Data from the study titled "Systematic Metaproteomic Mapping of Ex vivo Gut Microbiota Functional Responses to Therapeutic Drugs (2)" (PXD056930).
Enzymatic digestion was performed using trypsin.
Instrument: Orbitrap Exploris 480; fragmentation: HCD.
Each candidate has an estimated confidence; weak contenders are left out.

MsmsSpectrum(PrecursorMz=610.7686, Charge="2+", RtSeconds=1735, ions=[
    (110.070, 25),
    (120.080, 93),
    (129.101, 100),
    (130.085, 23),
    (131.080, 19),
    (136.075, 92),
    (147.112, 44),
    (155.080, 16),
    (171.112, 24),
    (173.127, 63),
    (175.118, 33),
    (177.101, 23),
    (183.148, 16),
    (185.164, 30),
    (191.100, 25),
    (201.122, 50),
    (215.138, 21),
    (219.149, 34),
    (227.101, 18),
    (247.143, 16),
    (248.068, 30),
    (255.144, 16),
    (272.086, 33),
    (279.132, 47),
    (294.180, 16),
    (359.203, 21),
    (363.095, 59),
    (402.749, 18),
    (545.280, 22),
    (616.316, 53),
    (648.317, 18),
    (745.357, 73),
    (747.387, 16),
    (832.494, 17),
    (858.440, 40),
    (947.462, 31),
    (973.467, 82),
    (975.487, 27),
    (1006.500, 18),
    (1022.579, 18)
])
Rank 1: SC[+57.0215]DIEAWSPR, probability 99%
Modified residues: carbamidomethylation on C2
Calculated monoisotopic mass: 1219.5292 Da
Mass error: -5.3 ppm
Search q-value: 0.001
Marked peaks: y1 +R = 175.118; y3 +SP = 359.203; y4 +W = 545.280; y5 +A = 616.316; y6 +E = 745.357; y7 +I = 858.440; y8 +D = 973.467; b2 +SC[+57.0215] = 248.068; b3 +D = 363.095; y2-NH3 = 255.144